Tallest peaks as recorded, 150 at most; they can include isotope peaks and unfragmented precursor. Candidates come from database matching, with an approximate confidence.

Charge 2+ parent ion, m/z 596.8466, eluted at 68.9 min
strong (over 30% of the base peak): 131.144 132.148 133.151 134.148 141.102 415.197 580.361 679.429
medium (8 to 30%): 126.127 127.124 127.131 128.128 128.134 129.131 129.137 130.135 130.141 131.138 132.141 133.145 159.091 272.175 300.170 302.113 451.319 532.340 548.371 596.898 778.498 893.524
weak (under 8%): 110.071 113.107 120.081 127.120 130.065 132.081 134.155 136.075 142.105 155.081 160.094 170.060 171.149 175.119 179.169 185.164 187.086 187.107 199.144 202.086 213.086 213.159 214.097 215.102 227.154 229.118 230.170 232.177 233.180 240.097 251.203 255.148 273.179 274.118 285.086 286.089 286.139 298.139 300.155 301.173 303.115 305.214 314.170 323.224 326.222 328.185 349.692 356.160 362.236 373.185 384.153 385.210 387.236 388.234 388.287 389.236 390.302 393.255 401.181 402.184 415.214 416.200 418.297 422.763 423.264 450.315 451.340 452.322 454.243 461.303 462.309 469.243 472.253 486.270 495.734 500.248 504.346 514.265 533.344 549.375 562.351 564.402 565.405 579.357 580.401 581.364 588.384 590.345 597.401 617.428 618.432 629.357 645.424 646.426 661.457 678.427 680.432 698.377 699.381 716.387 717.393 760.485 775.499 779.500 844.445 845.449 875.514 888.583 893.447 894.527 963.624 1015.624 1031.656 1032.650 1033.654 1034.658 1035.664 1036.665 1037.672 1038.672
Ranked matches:
  IWDVVEK(tmtpro) (prob. 98%)
Elemental formula: C50[13C]7H90N10[15N]2O15; Monoisotopic mass: 1191.6824 Da; Error: -3.2 ppm; Stretches of unproven order: I1-W2
Peak assignments:
m/z 126.13: reporter ion
m/z 127.12: reporter ion
m/z 127.12: reporter ion
m/z 127.13: reporter ion
m/z 128.13: reporter ion
m/z 128.13: reporter ion
m/z 129.13: reporter ion
m/z 129.14: reporter ion
m/z 130.14: reporter ion
m/z 130.14: reporter ion
m/z 131.14: reporter ion
m/z 131.14: reporter ion
m/z 132.14: reporter ion
m/z 132.15: reporter ion
m/z 133.15: reporter ion
m/z 133.15: reporter ion
m/z 134.15: reporter ion
m/z 134.16: reporter ion
m/z 159.09: imm W
m/z 160.09: imm W iso1
m/z 171.15: int VV-CO
m/z 187.11: int DV-CO
m/z 199.14: int VV
m/z 215.10: int DV
m/z 229.12: int VE
m/z 272.18: a2
m/z 273.18: a2 iso1
m/z 274.12: int WD-CO
m/z 300.17: b2
m/z 301.17: b2 iso1
m/z 302.11: int WD
m/z 303.12: int WD iso1
m/z 305.21: intact tag
m/z 314.17: int DVV
m/z 328.19: int VVE
m/z 401.18: int WDV
m/z 402.18: int WDV iso1
m/z 415.20: b3
m/z 416.20: b3 iso1
m/z 451.32: y1
m/z 452.32: y1 iso1
m/z 486.27: a4
m/z 500.25: int WDVV
m/z 514.27: b4
m/z 562.35: y2-H2O
m/z 580.36: y2
m/z 581.36: y2 iso1
m/z 679.43: y3
m/z 680.43: y3 iso1
m/z 760.49: y4-H2O
m/z 778.50: y4
m/z 779.50: y4 iso1
m/z 875.51: y5-H2O
m/z 893.52: y5
m/z 894.53: y5 iso1

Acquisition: Organism(s): Homo sapiens. For digestion, trypsin was used. Fragmentation was carried out by HCD, with Orbitrap Exploris 480 as the instrument.